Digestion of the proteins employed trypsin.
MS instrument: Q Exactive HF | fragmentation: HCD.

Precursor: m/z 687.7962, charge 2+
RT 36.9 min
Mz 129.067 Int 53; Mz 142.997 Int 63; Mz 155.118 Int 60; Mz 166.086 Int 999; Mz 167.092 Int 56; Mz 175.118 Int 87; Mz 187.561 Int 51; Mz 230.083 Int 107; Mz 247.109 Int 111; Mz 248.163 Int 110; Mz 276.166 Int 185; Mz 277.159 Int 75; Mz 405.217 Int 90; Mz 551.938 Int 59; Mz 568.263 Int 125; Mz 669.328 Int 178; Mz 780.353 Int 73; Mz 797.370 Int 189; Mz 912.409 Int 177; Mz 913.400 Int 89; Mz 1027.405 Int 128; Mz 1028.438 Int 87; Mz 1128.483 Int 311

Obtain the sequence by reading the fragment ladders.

With m/z 687.7962 and charge 2+, the precursor has a neutral mass of 1373.578 Da.

y ions read from the C-terminal end; the starting point is water plus a proton (19.018):
y1 175.118: +156.100 = R
y2 276.166: +101.048 = T
y3 405.217: +129.051 = E
y4 568.263: +163.046 = Y
y5 669.328: +101.065 = T
y6 797.370: +128.042 = Q
y7 912.409: +115.039 = D
y9 1128.483: +216.074 = a gap (could be C + L/I, or D + T, or E + S, in either order)
Beyond the last y ion, up to the whole peptide (MH+): 246.10 = a gap (could be M(+15.99) + V, in either order)

So far the sequence reads [gap 246.10][gap 216.074]DQTYETR, with masses in place of the unread parts.

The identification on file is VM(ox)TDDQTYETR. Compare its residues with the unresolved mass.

VM(ox) weighs 246.104, for the gap of 246.10.
TD weighs 216.075, for the gap of 216.074.
Peptide mass: 1373.577 Da (calculated).

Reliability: 0.99
Annotation:
175.118  y1
276.166  y2
405.217  y3
568.263  y4
669.328  y5
797.370  y6
912.409  y7
1128.483  y9
247.109  b2
780.353  y6-NH3